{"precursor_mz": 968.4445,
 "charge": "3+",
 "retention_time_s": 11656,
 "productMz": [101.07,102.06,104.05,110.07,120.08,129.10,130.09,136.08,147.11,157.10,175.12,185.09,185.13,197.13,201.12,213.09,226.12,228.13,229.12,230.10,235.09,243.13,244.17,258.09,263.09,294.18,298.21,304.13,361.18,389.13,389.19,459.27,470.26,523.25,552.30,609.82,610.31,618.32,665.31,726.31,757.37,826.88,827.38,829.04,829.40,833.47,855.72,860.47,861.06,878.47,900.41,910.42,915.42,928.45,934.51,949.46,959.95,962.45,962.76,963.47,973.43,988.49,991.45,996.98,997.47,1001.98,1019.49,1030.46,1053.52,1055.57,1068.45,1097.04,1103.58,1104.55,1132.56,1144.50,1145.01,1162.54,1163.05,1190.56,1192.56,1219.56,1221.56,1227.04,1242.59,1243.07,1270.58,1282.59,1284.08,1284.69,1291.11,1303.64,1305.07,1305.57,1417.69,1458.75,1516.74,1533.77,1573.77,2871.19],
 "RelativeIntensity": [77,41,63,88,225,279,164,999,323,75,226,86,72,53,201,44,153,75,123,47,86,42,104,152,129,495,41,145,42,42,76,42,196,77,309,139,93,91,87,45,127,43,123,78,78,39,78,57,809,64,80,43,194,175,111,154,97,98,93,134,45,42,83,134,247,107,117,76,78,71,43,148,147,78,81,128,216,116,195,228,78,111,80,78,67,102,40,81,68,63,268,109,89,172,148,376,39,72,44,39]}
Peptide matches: {"ASYPC[Carbamidomethyl]MSLHGGIDQYDRDSIINDFK selected as M+1": "highly likely"}
Formula: C125H188N34O42S2 | Theoretical neutral mass: 2901.3062 Da | Backbone bonds with an ion: 12 of 24 | From protein: Probable ATP-dependent RNA helicase DDX46 (DDX46, Q7L014) | Taxon: Homo sapiens | Measured neutral mass: 2902.312 Da (M+1 peak)
Peak assignments: 136.08 [imm Y], 861.06 [y22+++], 294.18 [y2+], 147.11 [y1+], 129.10 [y1-H2O+], 1291.11 [y22++], 997.47 [y17++ 13C], 120.08 [imm F], 1163.05 [y20++ 13C], 915.42 [y23+++], 928.45 [y16++], 1305.57 [b23++ 13C], 130.09 [y1-NH3+], 1097.04 [y19++], 304.13 [b3-H2O+], 996.98 [y17++], 757.37 [y12++], 1162.54 [y20++], 962.45 [prec-NH3+++], 618.32 [y5-H2O+], 1305.07 [b23++], 110.07 [imm H], 1282.59 [y22-NH3++], 1053.52 [y18++], 101.07 [imm Q], 523.25 [y4+], 228.13 [internal GGI], 1242.59 [y21++], 104.05 [imm M], 726.31 [internal PC[Carbamidomethyl]MSLH], 1068.45 [b19-H2O++], 389.13 [internal PC[Carbamidomethyl]M]

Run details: Material from Homo sapiens was analysed. Enzymatic digestion was performed using trypsin. Which fragmentation method? HCD.